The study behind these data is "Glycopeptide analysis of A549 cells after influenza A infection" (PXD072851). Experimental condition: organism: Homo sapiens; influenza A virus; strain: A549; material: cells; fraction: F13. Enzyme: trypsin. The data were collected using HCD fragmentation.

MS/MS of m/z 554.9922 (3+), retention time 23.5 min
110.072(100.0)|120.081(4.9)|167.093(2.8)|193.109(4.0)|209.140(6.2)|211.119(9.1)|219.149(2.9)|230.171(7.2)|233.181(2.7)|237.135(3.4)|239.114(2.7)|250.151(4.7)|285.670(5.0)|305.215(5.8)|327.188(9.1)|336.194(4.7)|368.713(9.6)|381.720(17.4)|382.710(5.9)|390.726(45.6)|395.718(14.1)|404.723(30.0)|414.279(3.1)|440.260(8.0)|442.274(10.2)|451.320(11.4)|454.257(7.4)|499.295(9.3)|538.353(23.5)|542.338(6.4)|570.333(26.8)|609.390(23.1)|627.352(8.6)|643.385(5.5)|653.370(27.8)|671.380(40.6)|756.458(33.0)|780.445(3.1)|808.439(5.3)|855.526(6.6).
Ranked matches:
1. (+304.21)-HGATHVFASK(+304.21), probability 99%
Mods: a TMTpro tag on the N-terminus and a TMTpro tag on K10 | Precursor error: +2.9 ppm | Intensity explained: 79% | Bond coverage: 9 of 9 | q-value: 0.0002 | Precursor neutral mass: 1661.955 Da | Order taken from the database: none
Marked peaks:
mz,ion
110.072,imm. H
120.081,imm. F
209.140,int HV-CO
211.119,int TH-CO
237.135,int HV
239.114,int TH
250.151,b2++
285.670,b3++
305.215,intact tag
327.188,b4-H2O++
336.194,b4++
395.718,b5-H2O++
404.723,b5++
414.279,a1
442.274,b1
451.320,y1
454.257,b6++
499.295,b2
538.353,y2
542.338,a3
570.333,b3
609.390,y3
643.385,a4
653.370,b4-H2O
671.380,b4
756.458,y4
780.445,a5
808.439,b5
855.526,y5